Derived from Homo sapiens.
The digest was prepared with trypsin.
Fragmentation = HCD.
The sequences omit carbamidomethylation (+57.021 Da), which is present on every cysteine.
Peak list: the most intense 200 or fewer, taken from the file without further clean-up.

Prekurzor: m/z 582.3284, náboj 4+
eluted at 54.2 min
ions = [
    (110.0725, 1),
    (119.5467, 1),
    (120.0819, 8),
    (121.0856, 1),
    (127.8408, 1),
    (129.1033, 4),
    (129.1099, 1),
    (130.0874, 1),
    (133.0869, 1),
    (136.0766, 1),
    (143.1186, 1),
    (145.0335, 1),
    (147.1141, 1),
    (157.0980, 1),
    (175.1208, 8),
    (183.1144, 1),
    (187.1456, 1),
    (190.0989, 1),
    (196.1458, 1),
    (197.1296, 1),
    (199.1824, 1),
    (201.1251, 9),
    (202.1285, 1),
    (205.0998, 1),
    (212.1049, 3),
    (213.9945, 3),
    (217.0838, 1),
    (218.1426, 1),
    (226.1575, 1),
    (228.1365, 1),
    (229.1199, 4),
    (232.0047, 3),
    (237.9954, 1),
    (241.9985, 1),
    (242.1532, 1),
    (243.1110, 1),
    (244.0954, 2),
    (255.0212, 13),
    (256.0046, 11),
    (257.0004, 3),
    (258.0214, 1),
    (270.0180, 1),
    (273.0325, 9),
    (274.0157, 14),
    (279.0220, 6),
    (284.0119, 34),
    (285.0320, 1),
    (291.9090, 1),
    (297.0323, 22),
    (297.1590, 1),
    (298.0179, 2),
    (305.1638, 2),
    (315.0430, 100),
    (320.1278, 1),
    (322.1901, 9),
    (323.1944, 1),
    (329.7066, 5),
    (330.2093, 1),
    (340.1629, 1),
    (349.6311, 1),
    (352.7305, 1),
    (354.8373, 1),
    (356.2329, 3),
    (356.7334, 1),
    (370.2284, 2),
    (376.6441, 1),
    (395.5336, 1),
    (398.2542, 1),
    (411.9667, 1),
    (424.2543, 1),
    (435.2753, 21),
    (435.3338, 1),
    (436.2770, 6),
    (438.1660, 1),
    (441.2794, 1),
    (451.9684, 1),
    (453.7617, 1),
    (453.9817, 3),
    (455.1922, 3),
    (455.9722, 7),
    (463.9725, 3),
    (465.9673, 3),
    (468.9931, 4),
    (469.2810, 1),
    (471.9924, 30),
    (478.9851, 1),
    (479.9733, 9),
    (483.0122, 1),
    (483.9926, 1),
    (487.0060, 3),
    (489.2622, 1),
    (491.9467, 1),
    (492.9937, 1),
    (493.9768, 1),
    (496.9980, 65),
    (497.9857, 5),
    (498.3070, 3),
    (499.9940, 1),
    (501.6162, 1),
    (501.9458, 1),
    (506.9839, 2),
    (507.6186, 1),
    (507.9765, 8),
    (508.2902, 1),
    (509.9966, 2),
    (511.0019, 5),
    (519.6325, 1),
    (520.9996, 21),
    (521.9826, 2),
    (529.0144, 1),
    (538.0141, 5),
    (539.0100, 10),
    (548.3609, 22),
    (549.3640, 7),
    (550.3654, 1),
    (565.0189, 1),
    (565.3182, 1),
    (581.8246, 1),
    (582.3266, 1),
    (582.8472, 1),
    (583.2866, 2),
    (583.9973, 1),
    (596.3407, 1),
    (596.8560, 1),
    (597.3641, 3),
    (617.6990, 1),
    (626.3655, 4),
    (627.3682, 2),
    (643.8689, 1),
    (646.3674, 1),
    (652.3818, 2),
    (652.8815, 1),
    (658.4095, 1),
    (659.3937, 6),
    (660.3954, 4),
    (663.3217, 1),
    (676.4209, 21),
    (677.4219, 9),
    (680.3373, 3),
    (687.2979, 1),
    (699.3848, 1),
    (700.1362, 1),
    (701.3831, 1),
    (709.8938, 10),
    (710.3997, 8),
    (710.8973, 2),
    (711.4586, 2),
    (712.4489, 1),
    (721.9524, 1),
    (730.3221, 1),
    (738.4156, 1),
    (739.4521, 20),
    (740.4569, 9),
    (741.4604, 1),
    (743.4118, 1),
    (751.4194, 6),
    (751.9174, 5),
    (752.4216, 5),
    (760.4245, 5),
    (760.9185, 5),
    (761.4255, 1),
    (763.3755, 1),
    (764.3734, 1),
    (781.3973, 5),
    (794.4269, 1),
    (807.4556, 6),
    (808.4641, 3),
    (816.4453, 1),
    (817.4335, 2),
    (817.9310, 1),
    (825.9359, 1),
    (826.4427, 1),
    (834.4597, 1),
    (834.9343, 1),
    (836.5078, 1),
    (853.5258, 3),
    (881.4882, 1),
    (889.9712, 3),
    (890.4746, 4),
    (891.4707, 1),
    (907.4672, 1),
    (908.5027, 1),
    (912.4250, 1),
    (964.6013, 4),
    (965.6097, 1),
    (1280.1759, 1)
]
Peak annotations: 548.3609 [y4+] | 435.2753 [y3+] | 676.4209 [y5+] | 739.4521 [b6+] | 709.8938 [b12++] | 677.4219 [y5+ iso1] | 322.1901 [y2+] | 201.1251 [a2+] | 740.4569 [b6+ iso1] | 710.3997 [b12++ iso1] | 120.0819 [imm(F)] | 175.1208 [y1+] | 549.3640 [y4+ iso1] | 659.3937 [y5-NH3+] | 436.2770 [y3+ iso1] | 807.4556 [y6+] | 751.4194 [b13-H2O++] | 751.9174 [b13-H2O++ iso1] | 752.4216 [b13-H2O++ iso2] | 760.4245 [b13++] | 229.1199 [b2+] | 660.3954 [y5-NH3+ iso1] | 964.6013 [b8+] | 626.3655 [b5+] | 890.4746 [b15++ iso1] | 808.4641 [y6+ iso1] | 889.9712 [b15++] | 455.1922 [int. PNQD] | 680.3373 [int. PKPNQD] | 498.3070 [b4+] | 305.1638 [y2-NH3+] | 652.3818 [b11++] | 627.3682 [b5+ iso1] | 710.8973 [b12++ iso2] | 370.2284 [b6++] | 711.4586 [a6+] | 817.4335 [b14-NH3++] | 826.4427 [b14++ iso1] | 652.8815 [b11++ iso1] | 323.1944 [y2+ iso1] | 908.5027 [y7+] | 340.1629 [int. PNQ] | 582.3266 [parent++++] | 701.3831 [b12-NH3++] | 825.9359 [b14++] | 965.6097 [b8+ iso1] | 741.4604 [b6+ iso2] | 550.3654 [y4+ iso2] | 836.5078 [b7+] | 643.8689 [b11-NH3++] | 817.9310 [b14-NH3++ iso1] | 794.4269 [y13++] | 398.2542 [int. IRQ] | 202.1285 [a2+ iso1] | 218.1426 [y3++] | 121.0856 [imm(F) iso1]
Potential peptides:
#1 DLIRQLPKPNQDTMQILFR - secure
PTMs: none | Molecular formula: C103H172N30O29S | Monoisotopic mass: 2325.2627 Da | Precursor error: +9.3 ppm | Matched intensity: 34% | Bonds covered: 14 of 18 | Protein match: Rho GTPase-activating protein 12 (ARHGAP12, Q8IWW6) | Location: 767-785 | Species: Homo sapiens | Measured neutral mass: 2325.284 Da